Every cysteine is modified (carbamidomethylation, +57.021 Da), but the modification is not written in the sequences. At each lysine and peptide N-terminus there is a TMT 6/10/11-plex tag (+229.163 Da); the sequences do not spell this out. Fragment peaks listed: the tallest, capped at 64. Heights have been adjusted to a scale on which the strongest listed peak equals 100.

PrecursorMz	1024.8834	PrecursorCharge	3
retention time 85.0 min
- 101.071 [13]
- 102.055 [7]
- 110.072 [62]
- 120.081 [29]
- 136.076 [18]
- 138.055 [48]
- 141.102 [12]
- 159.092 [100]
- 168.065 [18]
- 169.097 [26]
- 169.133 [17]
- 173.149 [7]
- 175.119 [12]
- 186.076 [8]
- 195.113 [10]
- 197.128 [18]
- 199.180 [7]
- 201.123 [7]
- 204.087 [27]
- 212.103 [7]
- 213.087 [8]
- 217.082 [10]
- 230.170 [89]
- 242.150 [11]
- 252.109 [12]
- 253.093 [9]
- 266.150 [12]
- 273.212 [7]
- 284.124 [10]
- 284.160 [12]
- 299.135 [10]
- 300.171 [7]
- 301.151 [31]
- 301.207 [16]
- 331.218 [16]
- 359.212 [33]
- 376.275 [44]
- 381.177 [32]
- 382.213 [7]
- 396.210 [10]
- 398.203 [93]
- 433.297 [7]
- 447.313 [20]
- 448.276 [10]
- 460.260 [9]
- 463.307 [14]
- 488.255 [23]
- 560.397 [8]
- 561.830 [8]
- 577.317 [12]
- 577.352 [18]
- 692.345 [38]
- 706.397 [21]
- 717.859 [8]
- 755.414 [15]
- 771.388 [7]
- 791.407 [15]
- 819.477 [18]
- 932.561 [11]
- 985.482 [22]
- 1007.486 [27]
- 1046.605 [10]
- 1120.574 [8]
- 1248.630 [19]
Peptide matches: {"AFEN(deam)VTDLQWLILDHNLLENSK via the M+1 peak": "90%"}
PTMs: deamidation on N4; Elemental formula: C134[13C]8H221N31[15N]2O42; Backbone bonds with an ion: 15 of 21; Source protein: Lumican (LUM, P51884); Taxon: Homo sapiens; Stretches of unproven order: T6-D7, W10-H15
Annotation: 101.071 [immonium Q], 102.055 [immonium E], 110.072 [immonium H], 120.081 [immonium F], 159.092 [immonium W], 230.170 [intact tag], 273.212 [a1], 301.207 [b1], 376.275 [y1], 448.276 [b2], 463.307 [y2], 577.317 [b3], 577.352 [y3], 692.345 [b4], 706.397 [y4], 791.407 [b5], 819.477 [y5], 932.561 [y6], 1007.486 [b7], 1046.605 [y7], 1120.574 [b8], 1248.630 [b9]

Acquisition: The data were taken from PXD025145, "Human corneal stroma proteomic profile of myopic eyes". Sampled organism(s): Homo sapiens. Sample details: run type: fraction series; material: corneal stroma tissue (surgical lenticule); clinical group: myopia; tmt channels: low myopia (3 pools) and high myopia (3 pools); fraction: fraction 8. Enzyme: trypsin. These are HCD spectra acquired on Q Exactive.